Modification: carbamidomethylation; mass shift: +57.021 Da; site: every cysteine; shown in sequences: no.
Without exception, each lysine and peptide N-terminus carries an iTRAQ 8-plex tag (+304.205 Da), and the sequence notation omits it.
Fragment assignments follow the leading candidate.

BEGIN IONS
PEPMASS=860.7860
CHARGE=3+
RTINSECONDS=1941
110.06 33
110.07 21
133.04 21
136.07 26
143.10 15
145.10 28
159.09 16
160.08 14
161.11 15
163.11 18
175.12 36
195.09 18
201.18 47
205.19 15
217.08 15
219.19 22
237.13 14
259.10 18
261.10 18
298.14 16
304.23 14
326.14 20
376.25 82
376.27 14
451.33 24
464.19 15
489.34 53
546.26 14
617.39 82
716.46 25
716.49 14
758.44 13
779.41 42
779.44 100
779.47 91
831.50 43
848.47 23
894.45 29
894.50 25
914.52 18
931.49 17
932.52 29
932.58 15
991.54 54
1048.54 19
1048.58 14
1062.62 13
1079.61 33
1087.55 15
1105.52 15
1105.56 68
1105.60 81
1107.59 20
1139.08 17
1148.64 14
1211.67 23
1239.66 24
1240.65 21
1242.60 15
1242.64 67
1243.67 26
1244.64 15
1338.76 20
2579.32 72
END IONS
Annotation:
175.12  y1 +R
779.44  y7
894.45  y8 +N[Deamidated]
1048.54  y10 +GP
1105.56  y11 +G
1242.64  y12 +H
376.25  b1 +A
489.34  b2 +I
617.39  b3 +Q
716.46  b4 +V
831.50  b5 +D
932.52  b6 +T
1079.61  b7 +F
1087.55  y11-H2O
914.52  b6-H2O
Top candidate: AIQVDTFCVHGGPN[Deamidated]GYITGIR
Probability correct: 0.98
Mods: deamidation on N14
Backbone bonds with an ion: 13 of 20
From protein: Lipocalin/cytosolic fatty-acid binding domain-containing protein (Ahy_A07g031359, A0A445C3N6)
Taxon: Arachis hypogaea
Neutral mass: 2579.336 Da
Stretches of unproven order: C8-V9, G12-P13, G15-I20

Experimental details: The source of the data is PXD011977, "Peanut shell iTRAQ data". The sample originates from Arachis hypogaea. Proteins were subjected to digestion with trypsin. Spectra were acquired on TripleTOF 5600.